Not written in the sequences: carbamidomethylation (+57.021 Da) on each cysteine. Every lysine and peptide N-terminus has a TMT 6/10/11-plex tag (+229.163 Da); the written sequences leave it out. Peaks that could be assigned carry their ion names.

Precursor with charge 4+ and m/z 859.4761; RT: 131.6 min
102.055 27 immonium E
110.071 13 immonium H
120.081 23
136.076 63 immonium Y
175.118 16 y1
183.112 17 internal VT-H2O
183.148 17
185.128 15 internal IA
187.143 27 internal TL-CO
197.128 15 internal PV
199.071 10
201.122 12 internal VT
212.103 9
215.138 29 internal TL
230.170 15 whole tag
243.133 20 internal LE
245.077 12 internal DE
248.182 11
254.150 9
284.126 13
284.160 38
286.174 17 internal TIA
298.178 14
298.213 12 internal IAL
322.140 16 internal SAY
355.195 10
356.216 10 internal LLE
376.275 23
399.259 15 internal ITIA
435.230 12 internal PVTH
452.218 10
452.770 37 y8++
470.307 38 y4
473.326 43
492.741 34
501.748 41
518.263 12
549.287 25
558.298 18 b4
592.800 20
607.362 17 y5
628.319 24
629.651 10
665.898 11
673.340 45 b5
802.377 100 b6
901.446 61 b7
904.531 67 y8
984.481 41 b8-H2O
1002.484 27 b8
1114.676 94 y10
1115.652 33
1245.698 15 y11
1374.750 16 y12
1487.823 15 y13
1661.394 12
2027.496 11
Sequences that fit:
1) GGVDDEVTLSAYITIALLEMPLPVTHPVVR | 90%
Chemical formula: C153[13C]4H257N36[15N]O46S; Explained intensity: 67%; Backbone bonds with an ion: 13 of 29; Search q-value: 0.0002; Taxon: Bos taurus; Order taken from the database: G1-D4, L9-L17, P21-L22, P23-T25, P27-V29

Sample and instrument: The sample was sourced from Bos taurus. Conditions of this sample: strain: Holstein; material: blood plasma. Enzyme used for proteolysis: trypsin. Mass spectrometer used: Q Exactive Plus.